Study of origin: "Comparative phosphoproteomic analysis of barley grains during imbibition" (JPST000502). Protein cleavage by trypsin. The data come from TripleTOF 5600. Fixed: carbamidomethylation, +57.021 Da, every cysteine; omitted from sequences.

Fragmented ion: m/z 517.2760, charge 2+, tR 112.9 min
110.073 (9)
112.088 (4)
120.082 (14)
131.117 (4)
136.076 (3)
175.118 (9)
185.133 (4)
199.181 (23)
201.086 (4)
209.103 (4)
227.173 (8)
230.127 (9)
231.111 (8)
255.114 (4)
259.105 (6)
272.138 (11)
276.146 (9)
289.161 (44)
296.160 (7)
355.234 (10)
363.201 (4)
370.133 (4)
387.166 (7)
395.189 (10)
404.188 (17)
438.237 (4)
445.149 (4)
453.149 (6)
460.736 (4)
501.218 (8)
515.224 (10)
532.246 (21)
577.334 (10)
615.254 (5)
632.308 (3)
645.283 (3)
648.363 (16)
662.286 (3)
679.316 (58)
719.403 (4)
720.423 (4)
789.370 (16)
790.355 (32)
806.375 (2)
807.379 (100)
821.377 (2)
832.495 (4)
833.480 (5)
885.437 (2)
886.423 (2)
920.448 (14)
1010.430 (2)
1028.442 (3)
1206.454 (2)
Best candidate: IIQFQDNR (almost certain, 99%)
Modifications: none | Precursor mass error: +2.1 ppm | Intensity explained: 71% | Bonds covered: 7 of 7 | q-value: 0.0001 | Observed mass: 1032.537 Da | Stretches of unproven order: none
Labelled peaks: R-NH3 immonium at 112.088; F immonium at 120.082; y1 at 175.118; a2 at 199.181; b2 at 227.173; y2-NH3 at 272.138; y2 at 289.161; b3 at 355.234; y3-NH3 at 387.166; y6-H2O^2 at 395.189; y3 at 404.188; y7^2 at 460.736; y4-NH3 at 515.224; y4 at 532.246; y5-NH3 at 662.286; y5 at 679.316; y6-H2O at 789.370; y6-NH3 at 790.355; y6 at 807.379; y7 at 920.448